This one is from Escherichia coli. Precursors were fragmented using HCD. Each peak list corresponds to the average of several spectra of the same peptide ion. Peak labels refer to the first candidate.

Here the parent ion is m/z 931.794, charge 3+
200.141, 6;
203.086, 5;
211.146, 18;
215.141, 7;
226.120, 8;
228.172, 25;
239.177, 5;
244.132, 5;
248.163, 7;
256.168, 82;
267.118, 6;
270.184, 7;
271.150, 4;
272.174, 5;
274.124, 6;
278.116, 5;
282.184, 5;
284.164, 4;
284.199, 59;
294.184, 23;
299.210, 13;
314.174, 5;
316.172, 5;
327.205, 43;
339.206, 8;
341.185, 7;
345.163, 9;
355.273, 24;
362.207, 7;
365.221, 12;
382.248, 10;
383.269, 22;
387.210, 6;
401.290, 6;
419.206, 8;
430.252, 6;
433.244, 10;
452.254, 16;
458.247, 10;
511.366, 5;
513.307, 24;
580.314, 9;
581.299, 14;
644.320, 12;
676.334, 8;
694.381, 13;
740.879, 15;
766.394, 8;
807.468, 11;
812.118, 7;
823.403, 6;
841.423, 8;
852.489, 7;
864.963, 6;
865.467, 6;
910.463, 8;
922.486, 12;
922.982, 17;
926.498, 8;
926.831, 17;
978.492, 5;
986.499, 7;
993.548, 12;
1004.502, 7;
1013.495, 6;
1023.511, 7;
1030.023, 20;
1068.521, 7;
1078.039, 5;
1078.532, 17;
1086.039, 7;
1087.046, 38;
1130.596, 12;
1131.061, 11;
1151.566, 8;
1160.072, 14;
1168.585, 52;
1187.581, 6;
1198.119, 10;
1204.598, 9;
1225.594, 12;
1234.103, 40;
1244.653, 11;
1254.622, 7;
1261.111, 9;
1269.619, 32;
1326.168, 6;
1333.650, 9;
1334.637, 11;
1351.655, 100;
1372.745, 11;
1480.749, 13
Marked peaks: int AK 200.141, int AM 203.086, a3 228.172, b3 256.168, int YN 278.116, y2 294.184, a4 299.210, int LAM 316.172, b4 327.205, y3 365.221, int ALAM 387.210, a5 430.252, y4 452.254, b5 458.247, y5 581.299, y6 694.381, y7 807.468, y14(2+) 864.963, y14(2+) M+1 865.467, y15(2+) 922.486, y15(2+) M+1 922.982, y16(2+) 986.499, y8 993.548, y17(2+) 1030.023, y18-H2O(2+) 1078.039, y18-NH3(2+) 1078.532, y18(2+) 1087.046, y19-NH3(2+) 1160.072, y19(2+) 1168.585, y20-NH3(2+) 1225.594, y20(2+) 1234.103, y10 1244.653, y21-NH3(2+) 1261.111, y21(2+) 1269.619, y22(2+) 1326.168, y11 1372.745
Ranking:
#1 AALAMYNSQDENIKNHWLLESAKF (prob. 0.99)
PTMs: none
Theoretical neutral mass: 2792.3592 Da
Intensity explained: 49%
Order taken from the database: E11-I13, N15-H16, K23-F24